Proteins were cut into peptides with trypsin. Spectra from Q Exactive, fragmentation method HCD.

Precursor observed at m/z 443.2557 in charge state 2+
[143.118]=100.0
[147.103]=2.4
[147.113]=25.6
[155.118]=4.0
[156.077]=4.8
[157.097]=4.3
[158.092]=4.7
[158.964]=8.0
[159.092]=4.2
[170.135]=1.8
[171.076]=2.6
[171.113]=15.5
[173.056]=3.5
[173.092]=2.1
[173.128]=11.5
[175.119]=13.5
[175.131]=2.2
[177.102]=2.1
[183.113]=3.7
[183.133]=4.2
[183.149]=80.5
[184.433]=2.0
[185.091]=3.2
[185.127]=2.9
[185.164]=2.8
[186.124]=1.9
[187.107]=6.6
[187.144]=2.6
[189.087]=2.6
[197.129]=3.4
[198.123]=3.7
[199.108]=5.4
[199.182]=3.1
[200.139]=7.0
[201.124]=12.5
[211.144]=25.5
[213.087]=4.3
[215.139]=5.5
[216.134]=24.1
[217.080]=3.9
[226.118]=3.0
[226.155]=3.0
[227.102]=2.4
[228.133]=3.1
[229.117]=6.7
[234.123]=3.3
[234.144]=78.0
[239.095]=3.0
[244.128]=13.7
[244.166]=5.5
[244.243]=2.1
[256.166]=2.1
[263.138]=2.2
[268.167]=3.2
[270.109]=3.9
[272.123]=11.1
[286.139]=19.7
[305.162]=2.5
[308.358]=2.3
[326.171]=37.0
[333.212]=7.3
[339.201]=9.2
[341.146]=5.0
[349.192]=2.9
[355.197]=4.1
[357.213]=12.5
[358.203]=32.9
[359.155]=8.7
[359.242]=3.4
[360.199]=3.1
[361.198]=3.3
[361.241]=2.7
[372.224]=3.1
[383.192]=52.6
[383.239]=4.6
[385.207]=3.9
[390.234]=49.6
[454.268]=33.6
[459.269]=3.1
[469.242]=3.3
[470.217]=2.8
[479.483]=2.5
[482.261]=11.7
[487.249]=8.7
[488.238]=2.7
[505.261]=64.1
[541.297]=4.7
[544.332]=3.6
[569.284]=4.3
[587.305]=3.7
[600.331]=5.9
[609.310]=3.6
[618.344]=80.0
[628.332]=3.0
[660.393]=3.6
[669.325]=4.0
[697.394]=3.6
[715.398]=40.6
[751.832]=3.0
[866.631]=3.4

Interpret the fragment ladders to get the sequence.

The 2+ precursor ion, m/z 443.2557, has neutral mass 884.497 Da.

y ions, from the C-terminus, starting at water plus a proton (19.018):
y1 147.113: +128.095 = K
y2 234.144: +87.031 = S
y3 333.212: +99.068 = V
y4 390.234: +57.022 = G
y5 505.261: +115.027 = D
y6 618.344: +113.083 = L/I
y7 715.398: +97.054 = P
MH+ exceeds the last y ion by 170.11, corresponding to a gap that fits A + V, or G + L/I (order open)

Take a proton (1.007) as the start and read the b series from the N-terminus:
b2 171.113: +170.106 = a gap that fits A + V, or G + L/I (order open)
b3 268.167: +97.054 = P

Combined: {170.106}PLDGVSK. These steps give only the mass of each gap. Leu and Ile weigh the same, so both are written L.

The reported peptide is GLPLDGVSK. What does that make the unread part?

The gap of 170.106 is GL, calculated 170.106.
Its calculated mass is 884.497 Da, and the precursor gives 884.497.

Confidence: very strong
What each peak is: 147.113 = y1, 234.144 = y2, 333.212 = y3, 390.234 = y4, 505.261 = y5, 618.344 = y6, 715.398 = y7, 358.203 = y7(2+), 171.113 = b2, 268.167 = b3, 216.134 = y2-H2O, 372.224 = y4-H2O, 187.107 = y4-NH3(2+), 487.249 = y5-H2O, 488.238 = y5-NH3, 244.128 = y5-H2O(2+), 600.331 = y6-H2O, 697.394 = y7-H2O, 143.118 = a2, 157.097 = int(GV), 173.056 = int(DG), 183.149 = int(LP-CO), 201.124 = int(LD-CO), 211.144 = int(LP), 229.117 = int(LD), 272.123 = int(DGV), 286.139 = int(LDG), 326.171 = int(PLD), 359.155 = int(DGVS), 383.192 = int(PLDG), 385.207 = int(LDGV), 482.261 = int(PLDGV)